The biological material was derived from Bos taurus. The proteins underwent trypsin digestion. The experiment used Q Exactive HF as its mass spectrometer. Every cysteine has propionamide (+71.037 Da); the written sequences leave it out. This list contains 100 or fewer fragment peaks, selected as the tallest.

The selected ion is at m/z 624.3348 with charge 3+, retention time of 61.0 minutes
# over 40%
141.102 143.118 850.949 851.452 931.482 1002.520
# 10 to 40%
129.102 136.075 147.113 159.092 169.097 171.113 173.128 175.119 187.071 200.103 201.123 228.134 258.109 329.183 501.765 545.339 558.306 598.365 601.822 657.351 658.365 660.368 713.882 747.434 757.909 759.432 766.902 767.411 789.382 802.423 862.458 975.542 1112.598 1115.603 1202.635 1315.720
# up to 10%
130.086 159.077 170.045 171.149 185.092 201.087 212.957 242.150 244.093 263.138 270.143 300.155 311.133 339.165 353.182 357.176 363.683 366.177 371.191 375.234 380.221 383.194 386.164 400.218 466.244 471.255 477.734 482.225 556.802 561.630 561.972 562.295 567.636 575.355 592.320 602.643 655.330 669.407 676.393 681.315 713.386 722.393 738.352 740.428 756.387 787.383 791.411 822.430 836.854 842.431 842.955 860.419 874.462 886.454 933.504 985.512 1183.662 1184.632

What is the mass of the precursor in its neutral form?
Mass (neutral) 1869.983 Da, computed as (m/z − 1.00728) × 3.

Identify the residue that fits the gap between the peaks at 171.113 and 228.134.
Measured gap 57.021 versus residue mass 57.021: a match to glycine (G).

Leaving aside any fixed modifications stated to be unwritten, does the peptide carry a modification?
No modification to report.

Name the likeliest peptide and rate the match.
GLGEAQLSLAGDVDELKR (confidence 99%)

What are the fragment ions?
m/z 175.119: y1
m/z 545.339: y4
m/z 660.368: y5
m/z 759.432: y6
m/z 380.221: y6 2+
m/z 874.462: y7
m/z 931.482: y8
m/z 466.244: y8 2+
m/z 1002.520: y9
m/z 501.765: y9 2+
m/z 1115.603: y10
m/z 558.306: y10 2+
m/z 1202.635: y11
m/z 601.822: y11 2+
m/z 1315.720: y12
m/z 658.365: y12 2+
m/z 722.393: y13 2+
m/z 757.909: y14 2+
m/z 822.430: y15 2+
m/z 850.949: y16 2+
m/z 171.113: b2
m/z 228.134: b3
m/z 357.176: b4
m/z 756.387: b8
m/z 1184.632: y11-H2O
m/z 713.386: y13-H2O 2+
m/z 713.882: y13-NH3 2+
m/z 842.431: y16-NH3 2+
m/z 339.165: b4-H2O
m/z 143.118: a2
m/z 329.183: a4
m/z 159.077: int(GE-CO)
m/z 173.128: int(LS-CO)
m/z 187.071: int(GE)
m/z 200.103: int(AQ)
m/z 201.087: int(EA)
m/z 201.123: int(LS)
m/z 242.150: int(QL)
m/z 244.093: int(AGD)
m/z 258.109: int(GEA)
m/z 300.155: int(LGE)
m/z 371.191: int(LGEA)
m/z 386.164: int(GEAQ)
m/z 400.218: int(AQLS)
m/z 851.452: y16 2+ isotope

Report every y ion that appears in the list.
y1, y4, y5, y6, y7, y8, y9, y10, y11, y12, y13, y14, y15 and y16.

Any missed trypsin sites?
Number missed: 1, directly after K17.